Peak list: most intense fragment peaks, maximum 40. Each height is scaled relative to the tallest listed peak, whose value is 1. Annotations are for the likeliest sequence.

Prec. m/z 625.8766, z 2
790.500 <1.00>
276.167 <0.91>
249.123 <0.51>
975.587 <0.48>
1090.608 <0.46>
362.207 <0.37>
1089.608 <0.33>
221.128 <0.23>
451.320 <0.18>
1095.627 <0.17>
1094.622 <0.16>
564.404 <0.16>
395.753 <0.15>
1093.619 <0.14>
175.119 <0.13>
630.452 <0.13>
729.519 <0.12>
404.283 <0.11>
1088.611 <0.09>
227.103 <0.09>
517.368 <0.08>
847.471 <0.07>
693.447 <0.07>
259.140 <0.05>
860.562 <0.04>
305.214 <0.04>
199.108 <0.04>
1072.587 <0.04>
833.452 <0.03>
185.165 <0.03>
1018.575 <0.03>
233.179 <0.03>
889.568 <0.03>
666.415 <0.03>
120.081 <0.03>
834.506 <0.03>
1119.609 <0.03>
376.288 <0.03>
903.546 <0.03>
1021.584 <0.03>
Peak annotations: 175.119 = y1 | 276.167 = y2 | 847.471 = y7 | 404.283 = b1 | 517.368 = b2 | 630.452 = b3 | 729.519 = b4 | 860.562 = b5 | 975.587 = b6 | 259.140 = y2-NH3 | 376.288 = a1 | 305.214 = tag ion
Candidate: [TMTpro]-VLLVMDTR (prob. 99%)
Modified residues: a TMTpro tag on the N-terminus
Calculated monoisotopic mass: 1249.7389 Da
Precursor error: -0.2 ppm
Intensity explained: 33%
Bond coverage: 7 of 7
Precursor neutral mass: 1249.739 Da
Order not fixed by the main ion series: none

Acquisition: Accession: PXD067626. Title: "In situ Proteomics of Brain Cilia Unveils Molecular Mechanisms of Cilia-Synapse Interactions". Organism: Mus musculus. Sample conditions: extract: streptavidin-enriched biotinylated proteins; fraction: fraction 9. The digest was prepared with trypsin. Dissociation method: HCD.